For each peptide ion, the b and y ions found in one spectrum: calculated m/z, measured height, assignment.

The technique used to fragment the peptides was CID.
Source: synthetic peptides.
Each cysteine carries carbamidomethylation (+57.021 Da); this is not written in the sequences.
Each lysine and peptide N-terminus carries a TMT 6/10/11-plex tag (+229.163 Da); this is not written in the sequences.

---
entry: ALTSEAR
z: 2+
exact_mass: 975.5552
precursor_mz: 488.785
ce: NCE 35
mz: [175.119, 246.156, 282.143, 301.207, 375.199, 414.291, 462.231, 515.339, 563.278, 602.371, 676.362, 731.414, 802.451]
intensity: [11, 75, 1, 6, 2, 7, 5, 7, 5, 10, 7, 100, 15]
ann: ["y(1)", "y(2)", "y(5)²⁺", "b(1)", "y(3)", "b(2)", "y(4)", "b(3)", "y(5)", "b(4)", "y(6)", "b(5)", "b(6)"]

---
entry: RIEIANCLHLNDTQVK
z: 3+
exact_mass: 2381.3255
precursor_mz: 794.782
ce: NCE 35
mz: [314.703, 376.276, 386.271, 467.264, 475.344, 499.355, 523.806, 543.800, 592.335, 600.342, 603.403, 628.398, 648.877, 668.872, 704.450, 725.414, 728.893, 741.482, 782.435, 812.519, 819.477, 821.433, 839.948, 877.975, 890.472, 926.562, 933.520, 942.496, 954.502, 1004.036, 1046.604, 1086.593, 1199.677]
intensity: [5, 31, 7, 7, 12, 7, 5, 21, 12, 26, 7, 7, 5, 93, 45, 29, 5, 100, 62, 2, 14, 7, 67, 12, 2, 7, 38, 10, 31, 24, 26, 7, 7]
ann: ["b(3)²⁺", "y(1)", "b(1)", "y(6)²⁺", "y(2)", "b(2)", "y(7)²⁺", "b(7)²⁺", "y(8)²⁺", "b(8)²⁺", "y(3)", "b(3)", "y(9)²⁺", "b(9)²⁺", "y(4)", "b(10)²⁺", "y(10)²⁺", "b(4)", "b(11)²⁺", "b(5)", "y(5)", "y(12)²⁺", "b(12)²⁺", "y(13)²⁺", "b(13)²⁺", "b(6)", "y(6)", "y(14)²⁺", "b(14)²⁺", "b(15)²⁺", "y(7)", "b(7)", "b(8)"]

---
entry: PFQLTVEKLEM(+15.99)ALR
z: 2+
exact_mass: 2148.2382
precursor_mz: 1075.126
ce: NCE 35
mz: [359.240, 474.291, 506.276, 553.334, 602.350, 635.318, 667.389, 701.429, 715.434, 717.913, 748.402, 757.971, 774.455, 816.482, 822.492, 838.484, 896.010, 912.019, 915.550, 931.529, 988.071, 1044.593, 1105.660, 1234.703, 1333.771, 1401.851, 1434.819, 1514.935, 1547.903, 1643.977, 1675.961, 1791.013, 1862.050, 1975.134]
intensity: [3, 9, 6, 2, 22, 3, 1, 4, 26, 12, 4, 4, 6, 14, 11, 4, 5, 3, 12, 8, 17, 100, 11, 9, 5, 9, 12, 7, 5, 21, 4, 1, 1, 7]
ann: ["y(3)", "b(2)", "y(4)", "y(7)²⁺", "b(3)", "y(5)", "y(9)²⁺", "b(8)²⁺", "b(4)", "y(10)²⁺", "y(6)", "b(9)²⁺", "y(11)²⁺", "b(5)", "b(10)²⁺", "y(12)²⁺", "b(11)²⁺", "y(13)²⁺", "b(6)", "b(12)²⁺", "b(13)²⁺", "b(7)", "y(7)", "y(8)", "y(9)", "b(8)", "y(10)", "b(9)", "y(11)", "b(10)", "y(12)", "b(11)", "b(12)", "b(13)"]

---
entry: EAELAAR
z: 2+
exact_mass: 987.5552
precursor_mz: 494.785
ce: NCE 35
mz: [175.119, 246.156, 315.682, 317.193, 359.213, 430.277, 559.320, 630.357, 672.377, 743.414, 814.451]
intensity: [48, 4, 1, 5, 23, 100, 100, 37, 53, 82, 66]
ann: ["y(1)", "y(2)", "y(6)²⁺", "y(3)", "b(1)", "y(4)", "y(5)", "y(6)", "b(4)", "b(5)", "b(6)"]

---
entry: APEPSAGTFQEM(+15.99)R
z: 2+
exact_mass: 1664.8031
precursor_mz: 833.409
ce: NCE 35
mz: [301.207, 322.154, 398.260, 527.303, 570.261, 579.255, 683.309, 711.387, 726.324, 782.425, 839.446, 884.393, 940.494, 955.430, 1087.562, 1139.515, 1215.621, 1344.663, 1365.610, 1491.699]
intensity: [71, 8, 6, 100, 23, 2, 20, 12, 9, 9, 2, 8, 11, 11, 11, 67, 11, 42, 88, 3]
ann: ["b(1)", "y(2)", "b(2)", "b(3)", "y(10)²⁺", "y(4)", "y(12)²⁺", "b(5)", "y(5)", "b(6)", "b(7)", "y(7)", "b(8)", "y(8)", "b(9)", "y(10)", "b(10)", "b(11)", "y(12)", "b(12)"]

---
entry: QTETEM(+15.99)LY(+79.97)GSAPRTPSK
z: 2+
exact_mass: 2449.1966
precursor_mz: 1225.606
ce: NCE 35
mz: [376.276, 463.308, 560.361, 565.330, 588.319, 661.408, 689.367, 743.387, 816.905, 818.409, 881.426, 895.405, 914.562, 931.950, 945.929, 965.445, 985.599, 994.455, 996.471, 1037.971, 1072.631, 1078.529, 1129.653, 1321.558, 1372.682, 1378.580, 1465.612, 1485.766, 1536.649, 1632.802, 1633.702, 1761.844, 1789.803, 1862.892, 1890.851, 1987.903]
intensity: [16, 15, 45, 2, 39, 19, 9, 2, 5, 16, 9, 35, 100, 24, 23, 22, 32, 5, 2, 6, 26, 32, 67, 25, 11, 7, 8, 2, 16, 4, 9, 4, 13, 15, 17, 2]
ann: ["y(1)", "y(2)", "y(3)", "y(9)²⁺", "b(3)", "y(4)", "b(4)", "y(11)²⁺", "y(12)²⁺", "b(5)", "y(13)²⁺", "b(13)²⁺", "y(6)", "y(14)²⁺", "b(14)²⁺", "b(6)", "y(7)", "b(15)²⁺", "y(15)²⁺", "b(16)²⁺", "y(8)", "b(7)", "y(9)", "b(8)", "y(10)", "b(9)", "b(10)", "y(11)", "b(11)", "y(12)", "b(12)", "y(13)", "b(13)", "y(14)", "b(14)", "b(15)"]

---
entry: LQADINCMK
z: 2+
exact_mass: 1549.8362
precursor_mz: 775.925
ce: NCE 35
mz: [343.254, 376.276, 471.313, 507.316, 542.350, 604.802, 657.377, 667.347, 781.390, 884.504, 894.474, 1009.501, 1044.535, 1080.538, 1175.575, 1208.596]
intensity: [21, 27, 24, 11, 9, 2, 100, 19, 8, 7, 81, 18, 8, 25, 12, 27]
ann: ["b(1)", "y(1)", "b(2)", "y(2)", "b(3)", "y(8)²⁺", "b(4)", "y(3)", "y(4)", "b(6)", "y(5)", "y(6)", "b(7)", "y(7)", "b(8)", "y(8)"]

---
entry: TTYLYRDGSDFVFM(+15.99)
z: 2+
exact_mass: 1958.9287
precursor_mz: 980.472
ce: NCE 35
mz: [313.122, 331.218, 432.266, 559.258, 571.806, 595.329, 643.833, 683.311, 701.346, 708.413, 761.317, 774.880, 815.366, 818.339, 824.414, 871.476, 897.949, 1027.577, 1089.467, 1142.604, 1252.530, 1286.658, 1365.614, 1401.685, 1528.678, 1548.753, 1629.725, 1647.822, 1794.890]
intensity: [4, 1, 2, 2, 14, 5, 2, 1, 100, 7, 4, 36, 4, 2, 62, 4, 74, 3, 3, 19, 3, 1, 3, 9, 1, 3, 2, 7, 2]
ann: ["y(2)", "b(1)", "b(2)", "y(4)", "b(7)²⁺", "b(3)", "b(9)²⁺", "y(11)²⁺", "b(10)²⁺", "b(4)", "y(6)", "b(11)²⁺", "y(13)²⁺", "y(7)", "b(12)²⁺", "b(5)", "b(13)²⁺", "b(6)", "y(9)", "b(7)", "y(10)", "b(9)", "y(11)", "b(10)", "y(12)", "b(11)", "y(13)", "b(12)", "b(13)"]

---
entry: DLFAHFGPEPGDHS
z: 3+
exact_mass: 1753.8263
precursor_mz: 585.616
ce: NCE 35
mz: [243.109, 345.197, 369.656, 407.226, 458.281, 471.701, 480.761, 509.271, 512.210, 540.231, 557.798, 575.749, 605.350, 622.319, 676.387, 699.356, 705.826, 738.305, 756.870, 795.327, 813.446, 825.399, 942.395, 960.514]
intensity: [4, 14, 11, 96, 7, 7, 46, 57, 57, 11, 32, 4, 11, 86, 86, 7, 7, 32, 100, 57, 29, 4, 32, 4]
ann: ["y(2)", "b(1)", "y(7)²⁺", "b(5)²⁺", "b(2)", "y(9)²⁺", "b(6)²⁺", "b(7)²⁺", "y(5)", "y(10)²⁺", "b(8)²⁺", "y(11)²⁺", "b(3)", "b(9)²⁺", "b(4)", "b(11)²⁺", "y(13)²⁺", "y(7)", "b(12)²⁺", "y(8)", "b(5)", "b(13)²⁺", "y(9)", "b(6)"]

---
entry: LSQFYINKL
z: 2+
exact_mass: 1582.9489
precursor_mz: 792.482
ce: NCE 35
mz: [343.254, 430.286, 489.360, 558.345, 577.842, 603.403, 621.358, 705.413, 716.487, 726.934, 868.477, 879.550, 981.561, 1026.619, 1095.604, 1154.677, 1241.709]
intensity: [11, 7, 7, 12, 2, 17, 4, 19, 14, 100, 14, 15, 11, 15, 5, 8, 26]
ann: ["b(1)", "b(2)", "y(2)", "b(3)", "y(7)²⁺", "y(3)", "y(8)²⁺", "b(4)", "y(4)", "b(8)²⁺", "b(5)", "y(5)", "b(6)", "y(6)", "b(7)", "y(7)", "y(8)"]